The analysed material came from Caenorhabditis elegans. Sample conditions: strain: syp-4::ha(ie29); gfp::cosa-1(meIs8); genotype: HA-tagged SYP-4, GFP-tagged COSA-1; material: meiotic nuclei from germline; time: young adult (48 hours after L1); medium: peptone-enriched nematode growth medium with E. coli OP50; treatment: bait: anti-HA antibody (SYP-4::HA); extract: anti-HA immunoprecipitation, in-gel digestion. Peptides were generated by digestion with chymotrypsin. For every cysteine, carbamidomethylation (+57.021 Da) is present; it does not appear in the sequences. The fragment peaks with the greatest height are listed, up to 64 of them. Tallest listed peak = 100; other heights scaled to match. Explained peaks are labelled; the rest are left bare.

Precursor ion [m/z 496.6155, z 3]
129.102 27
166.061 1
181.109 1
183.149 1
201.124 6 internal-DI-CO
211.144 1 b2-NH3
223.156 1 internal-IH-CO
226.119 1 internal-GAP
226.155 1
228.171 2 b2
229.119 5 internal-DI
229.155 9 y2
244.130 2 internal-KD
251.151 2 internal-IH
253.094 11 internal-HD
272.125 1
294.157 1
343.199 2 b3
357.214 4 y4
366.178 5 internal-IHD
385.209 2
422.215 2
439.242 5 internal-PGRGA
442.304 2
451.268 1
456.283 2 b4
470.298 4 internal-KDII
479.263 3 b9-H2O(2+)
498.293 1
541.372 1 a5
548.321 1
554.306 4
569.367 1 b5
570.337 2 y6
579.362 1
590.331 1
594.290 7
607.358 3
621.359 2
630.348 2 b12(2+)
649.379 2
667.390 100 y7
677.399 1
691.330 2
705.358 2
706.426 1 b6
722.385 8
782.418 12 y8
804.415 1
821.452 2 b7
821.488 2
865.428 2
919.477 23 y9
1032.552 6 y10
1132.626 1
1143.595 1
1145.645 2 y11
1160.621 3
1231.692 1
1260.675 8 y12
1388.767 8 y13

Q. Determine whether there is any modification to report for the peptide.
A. No modifications to list.

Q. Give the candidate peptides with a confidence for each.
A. {"VKDIIHDPGRGAPL": 0.99}

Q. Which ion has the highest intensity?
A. m/z 667.390 is y7: the last 7 residues (PGRGAPL), charge 1+.

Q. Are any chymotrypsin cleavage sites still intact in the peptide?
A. Count: 0.